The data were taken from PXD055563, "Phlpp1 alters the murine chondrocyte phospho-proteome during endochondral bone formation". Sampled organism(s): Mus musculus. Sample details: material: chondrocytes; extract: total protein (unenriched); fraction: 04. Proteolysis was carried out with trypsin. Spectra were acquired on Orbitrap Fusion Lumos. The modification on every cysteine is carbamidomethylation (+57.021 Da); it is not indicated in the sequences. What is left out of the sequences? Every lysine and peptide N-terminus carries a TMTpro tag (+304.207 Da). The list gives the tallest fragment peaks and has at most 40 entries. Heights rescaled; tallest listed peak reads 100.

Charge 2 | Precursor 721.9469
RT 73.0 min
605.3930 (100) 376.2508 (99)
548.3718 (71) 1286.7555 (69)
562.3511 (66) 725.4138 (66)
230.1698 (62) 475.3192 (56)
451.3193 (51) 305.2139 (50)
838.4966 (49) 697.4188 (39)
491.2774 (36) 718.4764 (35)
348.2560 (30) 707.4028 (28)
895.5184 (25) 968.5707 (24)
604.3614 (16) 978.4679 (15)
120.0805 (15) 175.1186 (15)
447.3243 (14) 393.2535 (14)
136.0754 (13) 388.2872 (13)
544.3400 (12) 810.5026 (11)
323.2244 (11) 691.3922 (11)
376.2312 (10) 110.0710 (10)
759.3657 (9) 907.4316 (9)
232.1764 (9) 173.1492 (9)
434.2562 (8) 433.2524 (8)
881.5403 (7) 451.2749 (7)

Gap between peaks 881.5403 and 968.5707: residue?
For a gap of 87.0304, the match is serine (S), with residue mass 87.0320.

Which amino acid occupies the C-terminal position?
That is lysine (K).

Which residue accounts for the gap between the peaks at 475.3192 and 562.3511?
The gap amounts to 87.0319; the matching residue is serine (S) at residue mass 87.0320.

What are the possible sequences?
AVSYLGPK - confident

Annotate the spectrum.
| m/z | ion |
|---|---|
| 451.3193 | y1 |
| 548.3718 | y2 |
| 605.3930 | y3 |
| 718.4764 | y4 |
| 881.5403 | y5 |
| 968.5707 | y6 |
| 376.2508 | b1 |
| 475.3192 | b2 |
| 562.3511 | b3 |
| 725.4138 | b4 |
| 838.4966 | b5 |
| 895.5184 | b6 |
| 544.3400 | b3-H2O |
| 707.4028 | b4-H2O |
| 348.2560 | a1 |
| 447.3243 | a2 |
| 697.4188 | a4 |
| 810.5026 | a5 |
| 136.0754 | imm. Y |
| 305.2139 | cleaved tag |

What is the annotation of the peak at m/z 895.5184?
m/z 895.5184 is b6: the first 6 residues (AVSYLG), charge 1+.

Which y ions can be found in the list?
y1, y2, y3, y4, y5 and y6.

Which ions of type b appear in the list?
b1, b2, b3, b4, b5 and b6.

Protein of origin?
Copper transport protein ATOX1 (Atox1, O08997), residues 61 to 68.